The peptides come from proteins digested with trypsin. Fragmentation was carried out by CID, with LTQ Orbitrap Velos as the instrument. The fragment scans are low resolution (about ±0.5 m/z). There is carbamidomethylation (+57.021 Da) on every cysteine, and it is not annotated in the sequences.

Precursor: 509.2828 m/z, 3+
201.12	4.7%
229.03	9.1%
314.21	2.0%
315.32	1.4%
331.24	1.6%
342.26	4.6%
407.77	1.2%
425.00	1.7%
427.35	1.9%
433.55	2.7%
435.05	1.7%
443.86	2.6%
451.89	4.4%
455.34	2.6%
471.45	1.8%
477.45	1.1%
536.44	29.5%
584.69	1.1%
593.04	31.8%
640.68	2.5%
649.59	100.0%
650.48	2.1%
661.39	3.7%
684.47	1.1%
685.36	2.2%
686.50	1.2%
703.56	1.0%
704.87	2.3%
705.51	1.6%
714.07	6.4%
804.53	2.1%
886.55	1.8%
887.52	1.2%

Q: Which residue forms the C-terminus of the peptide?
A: Arginine, R.

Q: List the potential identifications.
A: VELIGKPQPSSQSR
How sure: 99%
Other contenders: n/a

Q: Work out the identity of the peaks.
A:
201.12: a2
229.03: b2
342.26: b3
443.86: y8^2
455.34: b4
536.44: y10^2
593.04: y11^2
649.59: y12^2
661.39: y6
704.87: y13-H2O^2
714.07: y13^2

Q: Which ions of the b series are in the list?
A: b2, b3 and b4.

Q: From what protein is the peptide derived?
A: DUF1410 domain-containing protein (mhp447, Q600K8, Mesomycoplasma hyopneumoniae), residues 2275 to 2288.

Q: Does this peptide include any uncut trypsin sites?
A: No missed sites.

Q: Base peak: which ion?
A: Identity of m/z 649.59: y12^2 - the last 12 residues (LIGKPQPSSQSR), charge 2+.